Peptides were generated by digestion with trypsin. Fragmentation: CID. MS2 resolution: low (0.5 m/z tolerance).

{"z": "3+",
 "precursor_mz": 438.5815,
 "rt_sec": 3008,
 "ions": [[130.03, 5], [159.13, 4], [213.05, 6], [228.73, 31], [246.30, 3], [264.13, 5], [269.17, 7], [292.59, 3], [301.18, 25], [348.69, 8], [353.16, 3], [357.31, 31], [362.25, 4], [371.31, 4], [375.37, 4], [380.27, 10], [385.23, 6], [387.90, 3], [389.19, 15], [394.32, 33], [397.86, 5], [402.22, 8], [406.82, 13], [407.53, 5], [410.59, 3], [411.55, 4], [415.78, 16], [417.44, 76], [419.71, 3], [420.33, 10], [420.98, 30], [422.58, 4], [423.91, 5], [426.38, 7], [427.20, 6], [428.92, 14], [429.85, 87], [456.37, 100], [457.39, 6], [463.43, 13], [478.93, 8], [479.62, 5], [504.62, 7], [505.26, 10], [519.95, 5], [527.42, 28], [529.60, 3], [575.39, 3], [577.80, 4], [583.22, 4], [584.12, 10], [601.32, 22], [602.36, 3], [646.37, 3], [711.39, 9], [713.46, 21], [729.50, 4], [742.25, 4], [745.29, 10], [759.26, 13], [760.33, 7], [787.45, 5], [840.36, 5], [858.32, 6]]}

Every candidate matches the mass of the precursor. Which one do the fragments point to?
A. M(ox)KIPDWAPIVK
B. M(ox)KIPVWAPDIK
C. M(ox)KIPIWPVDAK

Best fit: A

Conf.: secure, 99%
Marked peaks: y4 = 456.37, b7^2+ = 429.85, b6^2+ = 394.32, y4^2+ = 228.73, y6^2+ = 357.31, b7-H2O^2+ = 420.98, y5 = 527.42, b5^2+ = 301.18, b5 = 601.32, y6 = 713.46, b3 = 389.19, y8^2+ = 463.43, y10^2+ = 584.12, y4 isotope = 457.39, y9^2+ = 519.95, b6 = 787.45, b3-H2O = 371.31, imm. W = 159.13, y2 = 246.30, b5 isotope = 602.36